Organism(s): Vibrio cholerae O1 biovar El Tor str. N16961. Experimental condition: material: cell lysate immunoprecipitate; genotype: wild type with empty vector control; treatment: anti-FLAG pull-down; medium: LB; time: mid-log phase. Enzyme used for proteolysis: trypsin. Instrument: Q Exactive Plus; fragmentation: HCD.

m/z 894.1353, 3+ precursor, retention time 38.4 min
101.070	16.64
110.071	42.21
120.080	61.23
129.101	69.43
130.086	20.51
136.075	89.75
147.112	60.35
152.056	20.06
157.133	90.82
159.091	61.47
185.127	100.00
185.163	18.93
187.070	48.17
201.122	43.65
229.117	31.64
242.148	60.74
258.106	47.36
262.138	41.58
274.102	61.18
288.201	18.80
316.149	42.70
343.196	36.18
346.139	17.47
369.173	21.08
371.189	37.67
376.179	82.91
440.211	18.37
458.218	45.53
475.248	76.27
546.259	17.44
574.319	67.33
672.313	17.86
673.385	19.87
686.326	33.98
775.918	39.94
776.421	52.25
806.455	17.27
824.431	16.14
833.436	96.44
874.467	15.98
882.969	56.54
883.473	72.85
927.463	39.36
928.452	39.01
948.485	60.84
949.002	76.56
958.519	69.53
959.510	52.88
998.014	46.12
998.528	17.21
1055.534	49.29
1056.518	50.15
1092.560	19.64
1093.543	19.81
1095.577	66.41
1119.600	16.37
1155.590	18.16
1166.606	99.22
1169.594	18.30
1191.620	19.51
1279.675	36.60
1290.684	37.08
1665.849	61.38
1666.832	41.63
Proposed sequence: IAGESLDVMVN[Deamidated]GTLIAHGEVVVVNDK (95%)
Elemental formula: C116H194N30O40S; Theoretical neutral mass: 2679.3789 Da; Bond coverage: 20 of 25; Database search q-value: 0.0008; Residues the ladder does not order: I1-A2, G12-L14, G18-V20
Assigned peaks: 110.071 [immonium H]; 129.101 [y1-H2O]; 130.086 [y1-NH3]; 147.112 [y1]; 157.133 [a2]; 185.127 [b2]; 187.070 [internal GE]; 201.122 [internal SL]; 229.117 [internal LD]; 242.148 [b3]; 258.106 [internal AGE]; 262.138 [y2]; 274.102 [internal GES]; 316.149 [internal SLD]; 343.196 [a4]; 346.139 [internal DVM]; 371.189 [b4]; 376.179 [y3]; 440.211 [b5-H2O]; 458.218 [b5]; 475.248 [y4]; 574.319 [y5]; 673.385 [y6]; 686.326 [b7]; 775.918 [y15++]; 776.421 [y15++ iso1]; 824.431 [y16-H2O++]; 833.436 [y16++]; 874.467 [y17-NH3++]; 882.969 [y17++]; 883.473 [y8-H2O]; 948.485 [y18++]; 958.519 [y9]; 998.014 [y19++]; 1055.534 [y20++]; 1095.577 [y10]; 1155.590 [y22++]; 1166.606 [y11]; 1279.675 [y12]; 1665.849 [y16]